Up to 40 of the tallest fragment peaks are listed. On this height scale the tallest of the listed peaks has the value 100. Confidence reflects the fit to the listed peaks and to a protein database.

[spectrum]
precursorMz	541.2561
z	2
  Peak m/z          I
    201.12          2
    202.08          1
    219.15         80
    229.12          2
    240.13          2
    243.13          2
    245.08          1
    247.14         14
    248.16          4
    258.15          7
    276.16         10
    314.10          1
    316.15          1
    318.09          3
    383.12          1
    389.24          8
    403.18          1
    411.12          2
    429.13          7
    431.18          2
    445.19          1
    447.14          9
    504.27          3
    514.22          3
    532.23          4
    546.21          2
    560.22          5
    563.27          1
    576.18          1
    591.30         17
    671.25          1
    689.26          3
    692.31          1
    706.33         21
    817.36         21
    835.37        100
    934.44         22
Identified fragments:
y7	835.37
a2	219.15
y8	934.44
y7-H2O	817.36
y6	706.33
y5	591.30
b2	247.14
y2	276.16
internal EDSD	447.14
y3	389.24
y2-H2O	258.15
y4	504.27
internal DSD	318.09
internal VE	229.12
internal VE-CO	201.12
internal VEDS	431.18
internal IE	243.13
internal SDI	316.15
internal SDIE	445.19
internal ED	245.08
Potential peptides:
1. FVEDSDIEK (confidence 99%)
Elemental formula: C47H72N10O19
Mass error: +0.1 ppm
Matched intensity: 88%
Bond coverage: 7 of 8
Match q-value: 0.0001
Source protein: ARF guanine-nucleotide exchange factor 2 (GEA2, P39993)
Order taken from the database: E8-K9

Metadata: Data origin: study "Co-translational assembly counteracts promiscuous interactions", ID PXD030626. The analysed material came from Saccharomyces cerevisiae. Experimental condition: material: affinity pull-down eluate. Proteolysis: trypsin. Analysis was carried out on Orbitrap Fusion Lumos. The peak lists were processed by MaxQuant, which moves fragments of known charge to their 1+ m/z.